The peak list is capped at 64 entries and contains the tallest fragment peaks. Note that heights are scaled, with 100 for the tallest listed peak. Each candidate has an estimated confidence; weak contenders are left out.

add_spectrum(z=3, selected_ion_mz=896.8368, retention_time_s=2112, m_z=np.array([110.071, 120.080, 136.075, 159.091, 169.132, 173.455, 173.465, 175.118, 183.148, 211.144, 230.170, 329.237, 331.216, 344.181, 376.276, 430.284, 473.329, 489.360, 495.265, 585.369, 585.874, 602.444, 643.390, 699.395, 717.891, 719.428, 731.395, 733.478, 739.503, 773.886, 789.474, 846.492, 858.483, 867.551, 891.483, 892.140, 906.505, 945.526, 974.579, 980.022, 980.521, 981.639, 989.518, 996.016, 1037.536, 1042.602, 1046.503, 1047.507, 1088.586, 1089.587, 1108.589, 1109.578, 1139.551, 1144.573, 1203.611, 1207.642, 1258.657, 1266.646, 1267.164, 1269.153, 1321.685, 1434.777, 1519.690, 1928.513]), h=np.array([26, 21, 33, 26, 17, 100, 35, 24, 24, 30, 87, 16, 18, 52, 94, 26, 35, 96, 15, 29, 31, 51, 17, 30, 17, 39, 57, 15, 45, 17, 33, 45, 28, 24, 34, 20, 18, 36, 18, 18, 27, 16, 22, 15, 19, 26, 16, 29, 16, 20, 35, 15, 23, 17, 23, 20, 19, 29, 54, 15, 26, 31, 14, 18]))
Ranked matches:
- [+229.1629]-VTVNTNMVDLNDYLQHILK[+229.1629]	strong, 90%
Molecular formula: C114[13C]8H200N28[15N]2O35S; Calculated mass: 2687.4722 Da; Error: +6.1 ppm; Intensity explained: 32%; Observed mass: 2687.489 Da; Order not shown by the fragments: V3-N4, T5-N6, L10-L14
Peaks accounted for:
376.276,y1 +K[+229.1629]
489.360,y2 +L
602.444,y3 +I
739.503,y4 +H
867.551,y5 +Q
329.237,b1 +[+229.1629]-V
430.284,b2 +T
643.390,b4 +VN
858.483,b6 +TN
989.518,b7 +M
1088.586,b8 +V
1203.611,b9 +D
110.071,immonium H
136.075,immonium Y
230.170,tag ion
1089.587,b8 isotope

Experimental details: Source organism: Homo sapiens. Sample conditions: material: sperm from semen; clinical group: normal. The proteins had been digested by trypsin. Acquired on Orbitrap Fusion with HCD.